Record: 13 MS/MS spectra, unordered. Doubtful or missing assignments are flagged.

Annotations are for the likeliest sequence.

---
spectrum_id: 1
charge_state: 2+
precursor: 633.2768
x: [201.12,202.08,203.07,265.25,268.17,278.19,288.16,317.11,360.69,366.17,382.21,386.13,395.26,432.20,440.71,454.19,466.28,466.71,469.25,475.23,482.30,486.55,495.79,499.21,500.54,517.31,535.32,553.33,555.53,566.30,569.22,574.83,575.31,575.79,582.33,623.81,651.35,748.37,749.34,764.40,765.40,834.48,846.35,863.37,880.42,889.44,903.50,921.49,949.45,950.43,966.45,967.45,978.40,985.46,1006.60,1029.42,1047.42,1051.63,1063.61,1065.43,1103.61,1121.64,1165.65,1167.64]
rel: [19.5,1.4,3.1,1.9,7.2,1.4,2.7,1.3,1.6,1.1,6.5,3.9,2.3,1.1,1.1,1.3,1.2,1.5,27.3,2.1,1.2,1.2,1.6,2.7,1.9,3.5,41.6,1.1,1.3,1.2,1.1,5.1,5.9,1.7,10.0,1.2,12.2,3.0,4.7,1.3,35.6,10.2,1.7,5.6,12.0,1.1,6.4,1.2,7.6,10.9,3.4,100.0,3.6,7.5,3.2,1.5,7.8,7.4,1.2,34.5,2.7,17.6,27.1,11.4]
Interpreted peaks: 268.17 y2 | 382.21 y3 | 469.25 y4 | 582.33 y5 | 863.37 y7 | 978.40 y8 | 1065.43 y9 | 201.12 b2 | 288.16 b3 | 651.35 y6-H3PO4 | 765.40 y7-H3PO4 | 846.35 y7-NH3 | 880.42 y8-H3PO4 | 440.71 y8-H3PO4++ | 967.45 y9-H3PO4 | 1047.42 y9-H2O | 499.21 b5-H2O | 202.08 SN internal | 203.07 SD internal | 317.11 SDN internal
Interpretation: TVSDNS[+79.9663]LSNSR[+6.0201] (confident, 99%)
Modifications: phosphorylation on S6 and a heavy SILAC label on R11; Molecular formula: C39[13C]6H79N16O24P; Monoisotopic mass: 1264.5392 Da; Precursor mass error: -0.1 ppm; Protein's organism: Homo sapiens

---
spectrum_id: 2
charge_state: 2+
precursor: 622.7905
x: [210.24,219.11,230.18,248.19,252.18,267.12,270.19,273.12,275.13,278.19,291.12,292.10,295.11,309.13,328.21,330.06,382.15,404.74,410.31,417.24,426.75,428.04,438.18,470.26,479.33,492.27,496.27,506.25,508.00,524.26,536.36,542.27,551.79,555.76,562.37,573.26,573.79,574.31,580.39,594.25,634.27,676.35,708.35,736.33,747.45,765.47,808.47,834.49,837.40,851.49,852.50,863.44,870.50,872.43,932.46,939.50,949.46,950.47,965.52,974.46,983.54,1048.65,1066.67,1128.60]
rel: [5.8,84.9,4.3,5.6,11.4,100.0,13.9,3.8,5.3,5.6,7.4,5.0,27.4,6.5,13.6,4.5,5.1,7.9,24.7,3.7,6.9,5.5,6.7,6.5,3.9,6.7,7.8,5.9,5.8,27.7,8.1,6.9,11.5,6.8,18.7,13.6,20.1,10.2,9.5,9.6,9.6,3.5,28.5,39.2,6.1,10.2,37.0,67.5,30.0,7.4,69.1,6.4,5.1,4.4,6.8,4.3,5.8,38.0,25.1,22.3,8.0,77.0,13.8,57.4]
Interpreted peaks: 410.31 y3 | 863.44 y7 | 950.47 y8 | 295.11 b2 | 382.15 b3 | 479.33 y4-H3PO4 | 580.39 y5-H3PO4 | 765.47 y7-H3PO4 | 852.50 y8-H3PO4 | 932.46 y8-H2O | 426.75 y8-H3PO4++ | 983.54 y9-H3PO4 | 492.27 y9-H3PO4++ | 267.12 a2 | 273.12 SGQ internal
Interpretation: YMSGQTS[+79.9663]PR[+6.0201]K[+4.0251] (probable, 95%); else YMSGQT[+79.9663]SPR[+6.0201]K[+4.0251] (unlikely, 5%)
The site of the modification is ambiguous.
Modifications: phosphorylation on S7, a heavy SILAC label on R9 and a SILAC label on K10; Molecular formula: C42[13C]6H76[2H]4N15O19PS; Monoisotopic mass: 1243.5666 Da; Precursor mass error: -0.1 ppm; Protein's organism: Homo sapiens

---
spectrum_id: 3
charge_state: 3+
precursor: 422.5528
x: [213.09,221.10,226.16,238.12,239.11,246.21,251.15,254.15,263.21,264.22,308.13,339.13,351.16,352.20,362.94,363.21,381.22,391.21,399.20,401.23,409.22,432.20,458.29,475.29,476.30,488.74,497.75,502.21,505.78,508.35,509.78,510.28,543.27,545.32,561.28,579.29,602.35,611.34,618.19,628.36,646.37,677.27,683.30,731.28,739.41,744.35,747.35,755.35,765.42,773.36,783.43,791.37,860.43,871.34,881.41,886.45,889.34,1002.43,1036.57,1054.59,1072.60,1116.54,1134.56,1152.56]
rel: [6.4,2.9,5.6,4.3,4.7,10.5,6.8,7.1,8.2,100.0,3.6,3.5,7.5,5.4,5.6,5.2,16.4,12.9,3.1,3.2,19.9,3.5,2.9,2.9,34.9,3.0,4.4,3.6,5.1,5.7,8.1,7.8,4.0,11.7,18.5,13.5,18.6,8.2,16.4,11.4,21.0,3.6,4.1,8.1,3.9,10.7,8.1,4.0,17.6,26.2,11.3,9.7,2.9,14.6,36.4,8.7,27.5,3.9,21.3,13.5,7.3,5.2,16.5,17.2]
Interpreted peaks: 264.22 y2 | 476.30 y4 | 744.35 y6 | 881.41 y7 | 497.75 y8++ | 1152.56 y10 | 1002.43 b9 | 246.21 y2-H2O | 458.29 y4-H2O | 545.32 y5-H3PO4 | 646.37 y6-H3PO4 | 783.43 y7-H3PO4 | 432.20 y7-H2O++ | 488.74 y8-H2O++ | 1054.59 y10-H3PO4 | 1134.56 y10-H2O | 254.15 b3-H2O | 213.09 PD internal | 221.10 HT-H2O internal | 239.11 HT internal | 251.15 LH internal | 352.20 TLH internal | 409.22 GTLH internal
Interpretation: IGTLHTS[+79.9663]PDLK[+4.0251] (probable, 95%)
Modifications: phosphorylation on S7 and a SILAC label on K11; Molecular formula: C52H85[2H]4N14O20P; Monoisotopic mass: 1264.6366 Da; Precursor mass error: -0.0 ppm; Protein's organism: Homo sapiens

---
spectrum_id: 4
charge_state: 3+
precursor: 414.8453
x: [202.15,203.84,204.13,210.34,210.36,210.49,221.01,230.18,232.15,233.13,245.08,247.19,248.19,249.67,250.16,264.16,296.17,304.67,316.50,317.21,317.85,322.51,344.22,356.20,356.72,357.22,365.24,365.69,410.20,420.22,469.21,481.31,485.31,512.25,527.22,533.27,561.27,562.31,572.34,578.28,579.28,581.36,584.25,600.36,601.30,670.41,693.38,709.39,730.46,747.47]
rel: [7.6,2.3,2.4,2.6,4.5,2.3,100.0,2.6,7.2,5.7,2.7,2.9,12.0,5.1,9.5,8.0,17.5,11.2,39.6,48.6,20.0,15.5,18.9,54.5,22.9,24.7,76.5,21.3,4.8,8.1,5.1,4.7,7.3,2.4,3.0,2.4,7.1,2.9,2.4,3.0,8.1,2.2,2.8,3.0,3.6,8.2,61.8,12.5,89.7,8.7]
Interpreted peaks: 485.31 y4 | 572.34 y5 | 250.16 b2 | 232.15 b2-H2O | 233.13 b2-NH3
Interpretation: SR[+6.0201]SS[+79.9663]S[+79.9663]SGDR[+6.0201]K[+4.0251] (unlikely, 15%); else SR[+6.0201]S[+79.9663]S[+79.9663]SSGDR[+6.0201]K[+4.0251] (unlikely, 15%); else SR[+6.0201]S[+79.9663]SS[+79.9663]SGDR[+6.0201]K[+4.0251] (unlikely, 10%)
The site of the modification is ambiguous.

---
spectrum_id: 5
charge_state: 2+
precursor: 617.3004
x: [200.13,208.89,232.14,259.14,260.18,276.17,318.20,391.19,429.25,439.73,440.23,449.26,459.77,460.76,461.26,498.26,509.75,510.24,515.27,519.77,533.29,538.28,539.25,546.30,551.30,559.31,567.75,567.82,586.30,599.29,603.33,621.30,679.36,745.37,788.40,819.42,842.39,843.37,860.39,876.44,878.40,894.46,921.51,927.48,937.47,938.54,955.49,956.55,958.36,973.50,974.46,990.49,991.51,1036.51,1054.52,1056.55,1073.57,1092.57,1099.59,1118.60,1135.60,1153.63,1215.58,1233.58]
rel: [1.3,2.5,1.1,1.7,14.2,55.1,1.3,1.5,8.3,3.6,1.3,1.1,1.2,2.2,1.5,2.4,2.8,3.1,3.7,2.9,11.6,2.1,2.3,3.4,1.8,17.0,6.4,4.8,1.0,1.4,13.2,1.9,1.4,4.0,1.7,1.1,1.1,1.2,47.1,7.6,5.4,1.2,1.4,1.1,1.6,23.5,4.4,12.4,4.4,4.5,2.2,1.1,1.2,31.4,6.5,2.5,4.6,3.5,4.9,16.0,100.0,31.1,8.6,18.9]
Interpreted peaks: 318.20 y2 | 603.33 y5 | 260.18 b2 | 586.30 y5-NH3 | 819.42 y7-H3PO4 | 876.44 y8-H3PO4 | 973.50 y9-H3PO4 | 533.29 b5-H3PO4 | 955.49 b9-H3PO4
Interpretation: R[+6.0201]PGFS[+79.9663]PTSHR[+6.0201] (probable, 90%)
Modifications: a heavy SILAC label on R1, phosphorylation on S5 and a heavy SILAC label on R10; Molecular formula: C37[13C]12H77N18O17P; Monoisotopic mass: 1232.5854 Da; Precursor mass error: +0.7 ppm; Protein's organism: Homo sapiens

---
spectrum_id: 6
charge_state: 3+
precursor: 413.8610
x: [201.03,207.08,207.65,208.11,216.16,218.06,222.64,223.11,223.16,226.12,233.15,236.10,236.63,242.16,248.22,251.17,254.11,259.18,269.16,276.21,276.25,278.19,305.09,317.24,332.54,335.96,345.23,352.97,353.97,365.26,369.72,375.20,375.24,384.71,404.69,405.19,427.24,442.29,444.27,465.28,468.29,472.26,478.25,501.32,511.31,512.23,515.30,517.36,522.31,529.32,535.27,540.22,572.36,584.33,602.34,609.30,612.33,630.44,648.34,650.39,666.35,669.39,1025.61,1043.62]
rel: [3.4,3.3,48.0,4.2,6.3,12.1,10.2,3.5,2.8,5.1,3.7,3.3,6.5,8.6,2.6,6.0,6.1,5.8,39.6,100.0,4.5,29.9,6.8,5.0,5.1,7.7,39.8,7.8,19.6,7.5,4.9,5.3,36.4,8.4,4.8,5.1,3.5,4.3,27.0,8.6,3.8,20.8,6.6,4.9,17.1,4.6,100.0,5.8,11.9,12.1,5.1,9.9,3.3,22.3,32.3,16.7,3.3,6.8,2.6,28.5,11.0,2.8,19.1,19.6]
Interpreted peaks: 278.19 y2 | 375.24 y3 | 276.21 b2 | 444.27 y4-H3PO4 | 222.64 y4-H3PO4++ | 515.30 y5-H3PO4 | 602.34 y6-H3PO4 | 259.18 b2-NH3 | 345.23 b3-H3PO4 | 442.29 b4-H3PO4 | 529.32 b5-H3PO4 | 609.30 b5-H2O | 248.22 a2
Interpretation: R[+6.0201]LS[+79.9663]PSAS[+79.9663]PPR[+6.0201] (confident, 99%)
Modifications: a heavy SILAC label on R1, phosphorylation on S3, phosphorylation on S7 and a heavy SILAC label on R10; Molecular formula: C33[13C]12H80N16O20P2; Monoisotopic mass: 1238.5613 Da; Precursor mass error: -0.1 ppm; Protein's organism: Homo sapiens

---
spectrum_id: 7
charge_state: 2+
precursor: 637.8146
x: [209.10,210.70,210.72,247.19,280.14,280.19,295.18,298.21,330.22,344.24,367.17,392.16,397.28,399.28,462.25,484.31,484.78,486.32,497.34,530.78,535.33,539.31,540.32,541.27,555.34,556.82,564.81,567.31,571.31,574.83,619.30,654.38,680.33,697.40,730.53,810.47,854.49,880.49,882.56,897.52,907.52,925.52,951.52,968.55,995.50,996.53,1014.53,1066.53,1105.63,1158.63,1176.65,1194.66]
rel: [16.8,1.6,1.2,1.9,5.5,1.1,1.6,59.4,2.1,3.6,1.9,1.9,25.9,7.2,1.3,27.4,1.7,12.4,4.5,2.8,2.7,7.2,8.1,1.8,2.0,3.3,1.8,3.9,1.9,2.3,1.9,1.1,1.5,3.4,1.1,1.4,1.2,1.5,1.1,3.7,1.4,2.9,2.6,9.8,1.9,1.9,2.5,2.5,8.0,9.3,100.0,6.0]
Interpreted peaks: 497.34 y4 | 995.50 y8 | 1066.53 y9 | 209.10 b2 | 280.14 b3 | 367.17 b4 | 697.40 y6-H3PO4 | 810.47 y7-H3PO4 | 897.52 y8-H3PO4 | 968.55 y9-H3PO4 | 484.78 y9-H3PO4++ | 1105.63 y10-H3PO4 | 462.25 b5-H2O | 680.33 b7-H3PO4 | 996.53 b10-H3PO4
Interpretation: AHASLMS[+79.9663]PGR[+6.0201]R[+6.0201] (confident, 99%)
Modifications: phosphorylation on S7, a heavy SILAC label on R10 and a heavy SILAC label on R11; Molecular formula: C36[13C]12H84N19O17PS; Monoisotopic mass: 1273.6153 Da; Precursor mass error: -0.5 ppm; Protein's organism: Homo sapiens

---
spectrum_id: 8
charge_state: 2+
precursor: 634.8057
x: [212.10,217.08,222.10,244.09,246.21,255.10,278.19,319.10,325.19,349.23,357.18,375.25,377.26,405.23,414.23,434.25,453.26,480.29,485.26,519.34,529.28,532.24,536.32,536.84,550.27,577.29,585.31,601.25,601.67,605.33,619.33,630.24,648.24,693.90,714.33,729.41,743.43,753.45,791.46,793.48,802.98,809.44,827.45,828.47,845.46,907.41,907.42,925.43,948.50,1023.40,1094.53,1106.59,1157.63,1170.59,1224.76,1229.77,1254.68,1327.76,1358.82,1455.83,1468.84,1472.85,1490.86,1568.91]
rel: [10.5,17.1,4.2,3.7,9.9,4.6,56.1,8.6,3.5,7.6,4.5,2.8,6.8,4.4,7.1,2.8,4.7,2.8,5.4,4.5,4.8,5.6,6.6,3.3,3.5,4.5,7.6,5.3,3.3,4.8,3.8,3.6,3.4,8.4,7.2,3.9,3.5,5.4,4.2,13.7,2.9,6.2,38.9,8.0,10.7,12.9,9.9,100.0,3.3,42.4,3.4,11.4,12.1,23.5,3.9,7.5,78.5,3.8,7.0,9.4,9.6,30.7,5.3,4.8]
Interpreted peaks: 278.19 y2 | 1023.40 y8 | 246.21 b2 | 434.25 y4-H3PO4 | 601.25 y5-H3PO4 | 714.33 y6-H3PO4 | 925.43 y8-H3PO4 | 529.28 y9-H3PO4++ | 325.19 PNL internal
Interpretation: IK[+4.0251]PNLS[+79.9663]SS[+79.9663]PR[+6.0201] (probable, 85%); else IK[+4.0251]PNLS[+79.9663]S[+79.9663]SPR[+6.0201] (unlikely, 5%); else IK[+4.0251]PNLSS[+79.9663]S[+79.9663]PR[+6.0201] (unlikely, 5%)
The site of the modification is ambiguous.
Modifications: a SILAC label on K2, phosphorylation on S6, phosphorylation on S8 and a heavy SILAC label on R10; Molecular formula: C41[13C]6H81[2H]4N15O21P2; Monoisotopic mass: 1267.5972 Da; Precursor mass error: -0.3 ppm; Protein's organism: Homo sapiens

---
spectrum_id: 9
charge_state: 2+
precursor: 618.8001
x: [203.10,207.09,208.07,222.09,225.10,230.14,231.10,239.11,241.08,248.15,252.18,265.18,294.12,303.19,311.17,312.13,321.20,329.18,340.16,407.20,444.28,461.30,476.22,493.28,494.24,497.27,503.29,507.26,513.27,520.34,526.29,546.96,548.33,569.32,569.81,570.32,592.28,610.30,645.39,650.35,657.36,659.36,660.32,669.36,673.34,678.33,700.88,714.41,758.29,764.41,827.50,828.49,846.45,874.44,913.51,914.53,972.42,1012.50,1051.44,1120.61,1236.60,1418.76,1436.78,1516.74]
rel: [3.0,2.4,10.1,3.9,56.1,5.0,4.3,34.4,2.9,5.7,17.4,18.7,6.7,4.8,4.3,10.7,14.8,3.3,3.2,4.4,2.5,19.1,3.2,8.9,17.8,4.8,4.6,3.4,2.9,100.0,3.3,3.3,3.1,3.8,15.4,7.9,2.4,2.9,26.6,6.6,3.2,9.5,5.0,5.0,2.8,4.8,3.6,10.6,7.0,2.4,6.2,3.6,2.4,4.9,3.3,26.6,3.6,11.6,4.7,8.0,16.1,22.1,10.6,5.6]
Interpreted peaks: 265.18 y2 | 461.30 y4 | 548.33 y5 | 645.39 y6 | 1012.50 y9 | 225.10 b2 | 312.13 b3 | 972.42 b9 | 248.15 y2-NH3 | 444.28 y4-NH3 | 714.41 y7-H3PO4 | 827.50 y8-H3PO4 | 914.53 y9-H3PO4 | 526.29 y10-H3PO4++ | 207.09 b2-H2O | 294.12 b3-H2O | 407.20 b4-H2O | 494.24 b5-H3PO4 | 678.33 b7-H3PO4 | 758.29 b7-H2O | 874.44 b9-H3PO4 | 569.81 prec-H3PO4++ | 610.30 prec-NH3++ | 311.17 PVN internal
Interpretation: SHSLS[+79.9663]PSPVNK[+4.0251] (confident, 99%)
Modifications: phosphorylation on S5 and a SILAC label on K11; Molecular formula: C49H78[2H]4N15O20P; Monoisotopic mass: 1235.5849 Da; Precursor mass error: +0.6 ppm; Protein's organism: Homo sapiens

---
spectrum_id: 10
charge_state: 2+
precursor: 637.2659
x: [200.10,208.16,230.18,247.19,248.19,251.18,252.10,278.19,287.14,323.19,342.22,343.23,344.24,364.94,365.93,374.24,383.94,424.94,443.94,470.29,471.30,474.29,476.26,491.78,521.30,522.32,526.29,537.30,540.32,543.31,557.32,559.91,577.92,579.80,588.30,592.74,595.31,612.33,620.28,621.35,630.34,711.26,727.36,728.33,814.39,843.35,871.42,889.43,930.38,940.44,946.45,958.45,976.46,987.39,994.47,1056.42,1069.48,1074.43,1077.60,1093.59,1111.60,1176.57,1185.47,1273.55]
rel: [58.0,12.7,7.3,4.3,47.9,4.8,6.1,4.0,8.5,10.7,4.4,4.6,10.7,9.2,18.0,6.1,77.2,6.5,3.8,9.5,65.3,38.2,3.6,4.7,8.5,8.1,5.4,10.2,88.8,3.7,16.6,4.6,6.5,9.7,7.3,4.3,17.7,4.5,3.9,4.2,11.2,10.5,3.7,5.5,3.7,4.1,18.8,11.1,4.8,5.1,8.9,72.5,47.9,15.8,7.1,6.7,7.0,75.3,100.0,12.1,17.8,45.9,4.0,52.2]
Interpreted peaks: 248.19 y2 | 474.29 y4 | 843.35 y7 | 930.38 y8 | 987.39 y9 | 1074.43 y10 | 200.10 b2 | 287.14 b3 | 230.18 y2-H2O | 543.31 y5-H3PO4 | 630.34 y6-H3PO4 | 889.43 y9-H3PO4 | 976.46 y10-H3PO4 | 1056.42 y10-H2O | 1185.47 y11-NH3 | 592.74 y11-H2O++
Interpretation: AQSGSDSS[+79.9663]PEPK[+4.0251] (likely, 65%); else AQSGSDS[+79.9663]SPEPK[+4.0251] (unlikely, 35%)
The site of the modification is ambiguous.
Protein's organism: Homo sapiens

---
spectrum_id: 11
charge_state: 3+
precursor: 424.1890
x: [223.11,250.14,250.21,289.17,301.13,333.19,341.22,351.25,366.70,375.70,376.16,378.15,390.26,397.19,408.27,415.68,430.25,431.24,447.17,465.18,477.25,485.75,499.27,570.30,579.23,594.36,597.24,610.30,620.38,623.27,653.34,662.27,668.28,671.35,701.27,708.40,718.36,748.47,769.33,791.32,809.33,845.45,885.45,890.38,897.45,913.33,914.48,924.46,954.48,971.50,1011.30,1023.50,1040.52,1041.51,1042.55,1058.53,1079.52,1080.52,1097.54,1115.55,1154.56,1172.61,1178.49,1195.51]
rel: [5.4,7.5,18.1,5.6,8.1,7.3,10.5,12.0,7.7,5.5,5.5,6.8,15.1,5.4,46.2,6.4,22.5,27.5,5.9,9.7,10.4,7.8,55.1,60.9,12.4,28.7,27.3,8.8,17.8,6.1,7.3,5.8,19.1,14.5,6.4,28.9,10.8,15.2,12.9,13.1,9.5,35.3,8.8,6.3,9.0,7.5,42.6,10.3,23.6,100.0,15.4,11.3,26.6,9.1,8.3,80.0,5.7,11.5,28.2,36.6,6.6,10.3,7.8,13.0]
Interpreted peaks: 250.21 y2 | 351.25 y3 | 408.27 y4 | 594.36 y5 | 708.40 y6 | 845.45 y7 | 390.26 y4-H2O | 289.17 y5-NH3++ | 914.48 y8-H2O | 971.50 y9-H2O | 1058.53 y10-H3PO4 | 1115.55 y11-H3PO4 | 1195.51 y11-H2O | 465.18 b6-H3PO4 | 579.23 b7-H3PO4 | 301.13 NW internal
Interpretation: GGS[+79.9663]GSHNWGTVK[+4.0251] (probable, 85%); else GGSGS[+79.9663]HNWGTVK[+4.0251] (unlikely, 15%)
The site of the modification is ambiguous.
Modifications: phosphorylation on S3 and a SILAC label on K12; Molecular formula: C50H72[2H]4N17O20P; Monoisotopic mass: 1269.5441 Da; Precursor mass error: +0.8 ppm; Protein's organism: Homo sapiens

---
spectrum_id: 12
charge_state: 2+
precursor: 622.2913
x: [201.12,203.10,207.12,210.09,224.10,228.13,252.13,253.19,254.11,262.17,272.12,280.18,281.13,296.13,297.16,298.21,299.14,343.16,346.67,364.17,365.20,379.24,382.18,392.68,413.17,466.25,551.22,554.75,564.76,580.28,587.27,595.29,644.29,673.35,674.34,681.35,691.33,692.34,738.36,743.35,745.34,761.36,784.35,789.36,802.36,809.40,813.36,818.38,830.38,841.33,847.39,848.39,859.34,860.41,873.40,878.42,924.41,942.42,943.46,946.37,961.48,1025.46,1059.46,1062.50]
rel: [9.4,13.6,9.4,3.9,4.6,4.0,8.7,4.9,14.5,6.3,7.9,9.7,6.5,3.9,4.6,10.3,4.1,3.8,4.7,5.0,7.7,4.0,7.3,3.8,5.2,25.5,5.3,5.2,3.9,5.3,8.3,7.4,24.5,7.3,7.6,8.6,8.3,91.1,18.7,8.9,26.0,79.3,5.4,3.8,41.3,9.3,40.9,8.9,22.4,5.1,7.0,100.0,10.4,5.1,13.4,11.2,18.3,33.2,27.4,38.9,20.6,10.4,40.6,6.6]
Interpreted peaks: 280.18 y2 | 466.25 y4 | 595.29 y5 | 692.34 y6 | 346.67 y6++ | 859.34 y7 | 946.37 y8 | 1059.46 y9 | 298.21 b3 | 262.17 y2-H2O | 674.34 y6-H2O | 761.36 y7-H3PO4 | 841.33 y7-H2O | 848.39 y8-H3PO4 | 961.48 y9-H3PO4 | 201.12 LS internal
Interpretation: ALLSS[+79.9663]PEGEEK[+4.0251] (confident, 99%)
Modifications: phosphorylation on S5 and a SILAC label on K11; Molecular formula: C49H79[2H]4N12O23P; Monoisotopic mass: 1242.5683 Da; Precursor mass error: -0.2 ppm; Protein's organism: Homo sapiens

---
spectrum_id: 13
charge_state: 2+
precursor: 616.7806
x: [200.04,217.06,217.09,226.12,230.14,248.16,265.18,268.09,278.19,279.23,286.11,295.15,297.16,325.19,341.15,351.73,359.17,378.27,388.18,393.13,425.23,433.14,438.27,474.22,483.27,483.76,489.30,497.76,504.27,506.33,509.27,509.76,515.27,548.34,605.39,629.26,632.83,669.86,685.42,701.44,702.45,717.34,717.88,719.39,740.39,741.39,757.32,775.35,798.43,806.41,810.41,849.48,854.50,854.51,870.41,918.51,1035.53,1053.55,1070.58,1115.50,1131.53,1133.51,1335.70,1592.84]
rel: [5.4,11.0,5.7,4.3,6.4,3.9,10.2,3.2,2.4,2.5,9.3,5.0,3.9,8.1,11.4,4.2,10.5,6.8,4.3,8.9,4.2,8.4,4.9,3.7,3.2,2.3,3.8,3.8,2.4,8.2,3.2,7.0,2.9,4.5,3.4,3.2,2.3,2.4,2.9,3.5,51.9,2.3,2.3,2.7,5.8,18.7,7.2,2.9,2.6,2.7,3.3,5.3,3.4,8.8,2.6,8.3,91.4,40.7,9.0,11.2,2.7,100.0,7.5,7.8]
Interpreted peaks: 265.18 y2 | 378.27 y3 | 506.33 y4 | 605.39 y5 | 702.45 y6 | 351.73 y6++ | 849.48 y7 | 248.16 y2-NH3 | 489.30 y4-NH3 | 685.42 y6-NH3 | 918.51 y8-H3PO4 | 286.11 b3-H3PO4 | 433.14 b4-H3PO4 | 629.26 b6-H3PO4 | 757.32 b7-H3PO4 | 870.41 b8-H3PO4 | 325.19 PVQ internal | 438.27 PVQL internal
Interpretation: SES[+79.9663]M[+15.9949]PVQLNK[+4.0251] (possible, 50%); else S[+79.9663]ESM[+15.9949]PVQLNK[+4.0251] (possible, 50%)
The site of the modification is ambiguous.
Protein's organism: Homo sapiens

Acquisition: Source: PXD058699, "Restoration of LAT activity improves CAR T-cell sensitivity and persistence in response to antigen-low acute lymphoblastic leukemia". The material is from Homo sapiens. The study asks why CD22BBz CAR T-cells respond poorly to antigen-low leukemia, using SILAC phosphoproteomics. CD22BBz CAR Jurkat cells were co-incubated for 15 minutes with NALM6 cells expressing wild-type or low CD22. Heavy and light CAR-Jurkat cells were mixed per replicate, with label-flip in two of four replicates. For digestion, trypsin was used. Measured on Q Exactive HF-X. Multiply charged fragments may be listed at their singly charged m/z, since the data were charge-deconvoluted.